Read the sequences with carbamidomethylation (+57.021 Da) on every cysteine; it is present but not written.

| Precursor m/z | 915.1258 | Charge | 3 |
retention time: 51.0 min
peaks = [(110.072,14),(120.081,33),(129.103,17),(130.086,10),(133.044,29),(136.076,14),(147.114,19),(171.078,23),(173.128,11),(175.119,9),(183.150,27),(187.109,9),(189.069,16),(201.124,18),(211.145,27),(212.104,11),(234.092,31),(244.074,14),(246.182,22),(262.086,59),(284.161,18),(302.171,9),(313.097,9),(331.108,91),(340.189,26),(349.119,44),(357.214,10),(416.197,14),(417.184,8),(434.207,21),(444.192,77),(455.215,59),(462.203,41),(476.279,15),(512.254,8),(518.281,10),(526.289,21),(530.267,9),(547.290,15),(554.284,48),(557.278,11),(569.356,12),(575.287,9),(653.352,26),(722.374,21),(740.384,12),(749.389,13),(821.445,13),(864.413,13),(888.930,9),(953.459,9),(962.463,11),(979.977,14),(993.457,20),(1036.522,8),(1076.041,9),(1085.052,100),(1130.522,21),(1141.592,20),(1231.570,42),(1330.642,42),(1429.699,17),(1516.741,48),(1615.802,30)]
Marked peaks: 110.07 H immonium; 129.10 y1-H2O; 130.09 y1-NH3; 133.04 a1; 147.11 y1; 173.13 int SL-CO; 183.15 int LP-CO; 187.11 int VS; 201.12 int SL; 211.15 int LP; 234.09 a2; 244.07 b2-H2O; 246.18 y2; 262.09 b2; 284.16 int TSL-H2O; 302.17 int TSL; 331.11 b3-H2O; 340.19 int PLE; 349.12 b3; 357.21 y3-H2O; 434.21 a4; 444.19 b4-H2O; 455.22 int PLED; 462.20 b4; 476.28 y4; 547.29 a5; 554.28 int PLEDV; 557.28 b5-H2O; 575.29 b5; 653.35 int PLEDVV; 749.39 y6; 864.41 y7; 979.98 y17^2; 993.46 y8; 1036.52 y18^2; 1076.04 y19-H2O^2; 1085.05 y19^2; 1130.52 y9; 1141.59 y20^2; 1231.57 y10; 1330.64 y11; 1429.70 y12; 1516.74 y13; 1615.80 y14
Top candidate: CTSLLPLEDVVSVVTHEDCITEVK (prob. 99%)
Modifications: only the fixed ones
Elemental formula: C117H195N29O42S2
Share of listed intensity explained: 82%
Bonds covered: 18 of 23
Organism: Homo sapiens

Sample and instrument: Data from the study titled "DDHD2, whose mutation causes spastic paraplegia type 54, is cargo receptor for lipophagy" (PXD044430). The sample derives from Homo sapiens. The sample: strain: 293T; material: cell lysate; genotype: FLAG-DDHD2 overexpression; treatment: oleic acid; extract: anti-FLAG immunoprecipitation. Proteins were subjected to digestion with trypsin. Spectra from Orbitrap Fusion Lumos, fragmentation method HCD.